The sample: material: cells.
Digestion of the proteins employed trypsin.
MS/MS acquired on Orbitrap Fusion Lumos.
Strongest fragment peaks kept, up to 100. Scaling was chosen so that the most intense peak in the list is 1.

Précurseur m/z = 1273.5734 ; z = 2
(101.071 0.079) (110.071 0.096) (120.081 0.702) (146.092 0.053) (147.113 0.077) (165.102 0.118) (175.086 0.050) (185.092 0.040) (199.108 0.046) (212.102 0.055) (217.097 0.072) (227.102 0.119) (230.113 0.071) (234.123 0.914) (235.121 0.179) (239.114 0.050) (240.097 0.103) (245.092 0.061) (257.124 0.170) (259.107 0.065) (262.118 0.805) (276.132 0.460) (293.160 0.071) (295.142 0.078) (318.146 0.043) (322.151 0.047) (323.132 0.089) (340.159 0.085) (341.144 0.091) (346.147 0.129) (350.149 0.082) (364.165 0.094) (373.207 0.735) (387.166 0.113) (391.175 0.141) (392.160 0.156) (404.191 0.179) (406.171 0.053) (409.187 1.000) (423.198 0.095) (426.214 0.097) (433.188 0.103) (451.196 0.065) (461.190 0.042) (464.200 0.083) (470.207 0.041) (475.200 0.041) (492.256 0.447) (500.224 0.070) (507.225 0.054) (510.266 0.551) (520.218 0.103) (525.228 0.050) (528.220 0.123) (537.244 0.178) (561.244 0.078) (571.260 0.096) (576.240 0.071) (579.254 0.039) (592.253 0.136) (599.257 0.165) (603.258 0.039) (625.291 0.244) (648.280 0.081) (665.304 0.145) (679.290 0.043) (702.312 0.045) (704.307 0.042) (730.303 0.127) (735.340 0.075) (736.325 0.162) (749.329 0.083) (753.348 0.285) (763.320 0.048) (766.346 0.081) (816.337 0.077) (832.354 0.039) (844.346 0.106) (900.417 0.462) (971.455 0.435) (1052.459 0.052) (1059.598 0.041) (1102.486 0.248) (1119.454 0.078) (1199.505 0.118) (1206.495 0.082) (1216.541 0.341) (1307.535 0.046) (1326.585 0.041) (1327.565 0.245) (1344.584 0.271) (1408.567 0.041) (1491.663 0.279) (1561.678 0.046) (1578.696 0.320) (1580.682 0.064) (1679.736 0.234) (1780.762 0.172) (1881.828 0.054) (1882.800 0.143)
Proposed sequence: NFFQQTTTSFQNMAFQDHPEK (secure, 99%)
Modifications: none; Explained intensity: 74%; Cleavages seen: 18 of 20; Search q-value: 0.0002
Interpreted peaks:
  147.11 y1
  373.21 y3
  510.27 y4
  625.29 y5
  753.35 y6
  900.42 y7
  971.46 y8
  1102.49 y9
  1216.54 y10
  1344.58 y11
  1491.66 y12
  1578.70 y13
  1679.74 y14
  1881.83 y16
  262.12 b2
  409.19 b3
  537.24 b4
  665.30 b5
  766.35 b6
  492.26 y4-H2O
  735.34 y6-H2O
  736.33 y6-NH3
  1199.51 y10-NH3
  1326.59 y11-H2O
  1327.57 y11-NH3
  1561.68 y13-NH3
  245.09 b2-NH3
  391.18 b3-H2O
  392.16 b3-NH3
  520.22 b4-NH3
  648.28 b5-NH3
  749.33 b6-NH3
  234.12 a2
  199.11 internal PE-CO
  212.10 internal QT-H2O
  227.10 internal PE
  230.11 internal QT
  257.12 internal QQ
  276.13 internal FQ
  295.14 internal FF
  350.15 internal MAF
  404.19 internal FQQ
  423.20 internal FFQ
  528.22 internal FQDH
  101.07 imm. Q
  110.07 imm. H
  120.08 imm. F